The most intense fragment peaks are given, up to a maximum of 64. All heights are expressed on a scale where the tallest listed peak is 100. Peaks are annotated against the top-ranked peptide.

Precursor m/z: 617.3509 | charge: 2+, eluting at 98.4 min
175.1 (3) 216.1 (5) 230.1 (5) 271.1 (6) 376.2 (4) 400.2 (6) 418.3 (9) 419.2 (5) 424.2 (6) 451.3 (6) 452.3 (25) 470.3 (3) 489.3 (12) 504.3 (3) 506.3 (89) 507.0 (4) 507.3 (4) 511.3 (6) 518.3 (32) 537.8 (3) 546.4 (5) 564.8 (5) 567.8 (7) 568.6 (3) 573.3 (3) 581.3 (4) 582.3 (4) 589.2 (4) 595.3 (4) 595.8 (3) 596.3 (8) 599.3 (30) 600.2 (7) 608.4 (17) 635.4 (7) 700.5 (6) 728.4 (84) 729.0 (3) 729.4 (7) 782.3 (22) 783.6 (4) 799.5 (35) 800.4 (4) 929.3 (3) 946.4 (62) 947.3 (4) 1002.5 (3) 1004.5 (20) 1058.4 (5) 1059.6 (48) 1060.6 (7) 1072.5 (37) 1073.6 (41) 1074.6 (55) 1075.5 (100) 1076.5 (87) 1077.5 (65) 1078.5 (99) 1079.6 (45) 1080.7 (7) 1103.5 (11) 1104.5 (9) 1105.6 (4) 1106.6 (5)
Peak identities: y1+ at 175.1, y4+ at 506.3, y5+ at 635.4, y6+ at 782.3, b1+ at 452.3, b2+ at 599.3, b3+ at 728.4, b4+ at 799.5, b5+ at 946.4, b6+ at 1059.6, y2-NH3+ at 271.1, y3-NH3+ at 418.3, y4-NH3+ at 489.3, b2-H2O+ at 581.3, a3+ at 700.5, prec-H2O++ at 608.4, b2+ iso1 at 600.2, b4+ iso1 at 800.4, b5+ iso1 at 947.3, b6+ iso1 at 1060.6
Rank 1: [+304.2071]-FFEAFLR [0.99]
Mods: a TMTpro tag on the N-terminus
Molecular formula: C55[13C]7H89N11[15N]2O13
Precursor mass error: -0.5 ppm
Bond coverage: 6 of 6
Measured neutral mass: 1232.687 Da

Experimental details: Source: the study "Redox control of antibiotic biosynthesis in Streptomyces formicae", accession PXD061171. The material is from Streptomyces formicae. Experimental condition: material: whole-cell biomass; medium: SFM agar; time: 5 days growth. Cleavage enzyme: trypsin. Which instrument and fragmentation? Orbitrap Eclipse and CID. Fragment m/z values are accurate only to about 0.5.